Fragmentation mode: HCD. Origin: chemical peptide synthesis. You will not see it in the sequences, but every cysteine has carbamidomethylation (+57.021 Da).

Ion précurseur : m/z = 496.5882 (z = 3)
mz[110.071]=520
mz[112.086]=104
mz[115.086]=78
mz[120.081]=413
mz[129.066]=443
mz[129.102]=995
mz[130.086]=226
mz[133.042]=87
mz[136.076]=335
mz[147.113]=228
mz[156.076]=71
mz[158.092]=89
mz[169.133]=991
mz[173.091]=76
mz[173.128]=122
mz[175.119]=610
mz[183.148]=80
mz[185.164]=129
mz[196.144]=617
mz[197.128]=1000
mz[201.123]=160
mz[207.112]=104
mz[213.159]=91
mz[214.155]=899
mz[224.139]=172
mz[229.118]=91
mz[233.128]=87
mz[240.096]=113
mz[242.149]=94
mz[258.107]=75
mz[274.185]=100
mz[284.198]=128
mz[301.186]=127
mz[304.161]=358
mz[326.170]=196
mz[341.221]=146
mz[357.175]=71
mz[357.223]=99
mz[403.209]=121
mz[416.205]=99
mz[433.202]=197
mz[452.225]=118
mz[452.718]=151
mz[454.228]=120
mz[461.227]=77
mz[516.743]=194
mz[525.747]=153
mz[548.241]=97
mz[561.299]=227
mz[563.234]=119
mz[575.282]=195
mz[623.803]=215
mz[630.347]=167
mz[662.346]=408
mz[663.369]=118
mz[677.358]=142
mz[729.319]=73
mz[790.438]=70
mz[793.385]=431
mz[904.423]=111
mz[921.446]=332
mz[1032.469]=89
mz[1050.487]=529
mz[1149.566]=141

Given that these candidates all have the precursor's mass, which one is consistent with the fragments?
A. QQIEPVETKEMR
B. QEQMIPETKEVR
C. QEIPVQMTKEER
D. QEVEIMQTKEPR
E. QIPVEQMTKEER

Answer: E
Tally of matched b and y ions: 2 for A, 3 for B, 9 for C, 4 for D and 14 for E.

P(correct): 99%
Ions assigned:
112.086 → imm. R-NH3
158.092 → y1-NH3
175.119 → y1
214.155 → a2
224.139 → b2-H2O
242.149 → b2
304.161 → y2
326.170 → internal PVE
357.175 → internal VEQ
416.205 → y10+++
433.202 → y3
452.225 → y7-H2O++
452.718 → y7-NH3++
454.228 → internal PVEQ
461.227 → y7++
516.743 → y8-H2O++
525.747 → y8++
561.299 → y4
575.282 → y9++
623.803 → y10++
662.346 → y5
677.358 → b6-H2O
793.385 → y6
904.423 → y7-NH3
921.446 → y7
1032.469 → y8-H2O
1050.487 → y8
1149.566 → y9